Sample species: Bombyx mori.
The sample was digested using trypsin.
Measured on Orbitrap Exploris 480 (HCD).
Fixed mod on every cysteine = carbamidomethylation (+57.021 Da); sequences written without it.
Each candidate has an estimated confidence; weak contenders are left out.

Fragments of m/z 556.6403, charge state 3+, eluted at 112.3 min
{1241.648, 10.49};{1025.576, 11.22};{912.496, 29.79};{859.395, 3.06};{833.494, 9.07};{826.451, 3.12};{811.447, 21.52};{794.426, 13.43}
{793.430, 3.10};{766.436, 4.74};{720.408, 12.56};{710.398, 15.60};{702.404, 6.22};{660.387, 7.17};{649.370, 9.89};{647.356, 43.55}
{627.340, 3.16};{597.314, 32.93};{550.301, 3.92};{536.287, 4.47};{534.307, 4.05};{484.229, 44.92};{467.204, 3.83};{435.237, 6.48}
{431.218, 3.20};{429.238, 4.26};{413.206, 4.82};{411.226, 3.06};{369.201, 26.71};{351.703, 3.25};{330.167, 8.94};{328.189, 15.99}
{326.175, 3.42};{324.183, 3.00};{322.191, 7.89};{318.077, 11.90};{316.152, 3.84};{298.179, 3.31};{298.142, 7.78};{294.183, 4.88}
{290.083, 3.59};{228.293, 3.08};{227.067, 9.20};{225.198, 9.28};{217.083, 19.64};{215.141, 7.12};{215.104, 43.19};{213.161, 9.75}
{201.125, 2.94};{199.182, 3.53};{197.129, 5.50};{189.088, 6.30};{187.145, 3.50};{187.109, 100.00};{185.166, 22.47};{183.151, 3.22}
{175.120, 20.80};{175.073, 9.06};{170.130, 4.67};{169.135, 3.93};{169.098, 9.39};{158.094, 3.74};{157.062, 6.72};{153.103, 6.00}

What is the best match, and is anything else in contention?
DVLVSELTTLIN(deam)GHR
ID confidence: very high
Could also be: -

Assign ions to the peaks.
158.094: y1-NH3, 175.120: y1, 185.166: internal VL-CO, 187.109: a2, 187.145: internal LT-CO, 189.088: internal SE-CO, 197.129: internal LT-H2O, 213.161: internal VL, 215.104: b2, 215.141: internal LT, 217.083: internal SE, 298.142: internal VSE-H2O, 316.152: internal VSE, 328.189: b3, 330.167: internal SEL, 369.201: y3, 429.238: internal LVSE, 431.218: internal SELT, 467.204: y4-NH3, 484.229: y4, 597.314: y5, 710.398: y6, 793.430: y7-H2O, 794.426: y7-NH3, 811.447: y7, 912.496: y8, 1025.576: y9, 1241.648: y11